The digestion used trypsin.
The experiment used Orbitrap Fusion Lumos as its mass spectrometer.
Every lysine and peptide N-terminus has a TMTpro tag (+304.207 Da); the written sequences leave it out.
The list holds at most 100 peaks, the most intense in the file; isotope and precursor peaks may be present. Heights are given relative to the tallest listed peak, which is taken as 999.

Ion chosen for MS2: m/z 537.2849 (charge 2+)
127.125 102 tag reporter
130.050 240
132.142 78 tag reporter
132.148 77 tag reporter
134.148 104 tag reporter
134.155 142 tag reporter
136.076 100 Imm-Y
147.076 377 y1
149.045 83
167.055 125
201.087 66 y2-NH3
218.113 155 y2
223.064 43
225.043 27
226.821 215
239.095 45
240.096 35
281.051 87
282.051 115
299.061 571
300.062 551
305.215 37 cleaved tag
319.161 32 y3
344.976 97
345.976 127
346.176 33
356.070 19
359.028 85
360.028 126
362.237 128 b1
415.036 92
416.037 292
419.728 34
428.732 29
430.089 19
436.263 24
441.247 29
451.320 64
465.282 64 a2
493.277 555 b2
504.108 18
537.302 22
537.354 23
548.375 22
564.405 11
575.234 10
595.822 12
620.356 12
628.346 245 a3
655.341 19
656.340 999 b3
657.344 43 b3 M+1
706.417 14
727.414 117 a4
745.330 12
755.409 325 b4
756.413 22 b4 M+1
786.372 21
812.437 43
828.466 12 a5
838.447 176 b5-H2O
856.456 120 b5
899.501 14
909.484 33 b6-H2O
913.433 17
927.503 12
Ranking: {"GMYVTAQ": "confident, 99%"}
Modified residues: only the fixed ones
Molecular formula: C41[13C]7H77N9[15N]2O14S
Error: +0.4 ppm
Matched intensity: 54%
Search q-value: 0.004
Peptide ends: one end was not made by the enzyme